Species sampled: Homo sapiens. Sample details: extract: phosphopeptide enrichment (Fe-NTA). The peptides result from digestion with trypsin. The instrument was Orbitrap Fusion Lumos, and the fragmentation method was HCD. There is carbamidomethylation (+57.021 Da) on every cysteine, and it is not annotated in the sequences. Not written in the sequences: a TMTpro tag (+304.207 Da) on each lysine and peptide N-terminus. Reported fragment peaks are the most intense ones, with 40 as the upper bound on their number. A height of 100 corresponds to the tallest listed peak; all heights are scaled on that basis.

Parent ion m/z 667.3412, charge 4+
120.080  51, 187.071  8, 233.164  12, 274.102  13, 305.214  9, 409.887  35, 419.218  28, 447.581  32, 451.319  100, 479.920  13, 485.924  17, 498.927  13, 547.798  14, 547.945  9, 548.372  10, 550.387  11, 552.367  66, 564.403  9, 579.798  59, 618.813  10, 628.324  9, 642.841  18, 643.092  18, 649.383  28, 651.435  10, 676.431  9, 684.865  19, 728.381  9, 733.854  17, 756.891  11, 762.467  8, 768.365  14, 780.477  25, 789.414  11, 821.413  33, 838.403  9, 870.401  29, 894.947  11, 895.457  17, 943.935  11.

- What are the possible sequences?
  REM[Oxidation]ASPPS[Phospho]PLSGEFLDTK
Confidence: 95%
Other candidates: n/a

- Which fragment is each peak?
  imm. F 120.08, int GE 187.07, int SGE 274.10, whole tag 305.21, y1 451.32, y2 552.37, b8-H3PO4++ 579.80, b9-H3PO4++ 628.32, prec-H3PO4++++ 642.84, prec-H3PO4++++ isotope 643.09, y3-H2O 649.38, b10-H3PO4++ 684.87, b11-H3PO4++ 728.38, b10++ 733.85, b12-H3PO4++ 756.89, y4-H2O 762.47, b11-H2O++ 768.37, y4 780.48, b13-H3PO4++ 821.41, b13++ 870.40, b14-H3PO4++ 894.95, b5 895.46, b14++ 943.94

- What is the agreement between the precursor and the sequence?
  The theoretical m/z is 667.3403, which gives an error of +1.4 ppm.

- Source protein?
  Leukocyte immunoglobulin-like receptor subfamily B member 1 (LILRB1, Q8NHL6), residues 572 to 589; number of other genes with the same peptide: 1.

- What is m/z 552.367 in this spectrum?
  Assignment for m/z 552.367: y2, i.e. the last 2 residues (TK), charge 1+.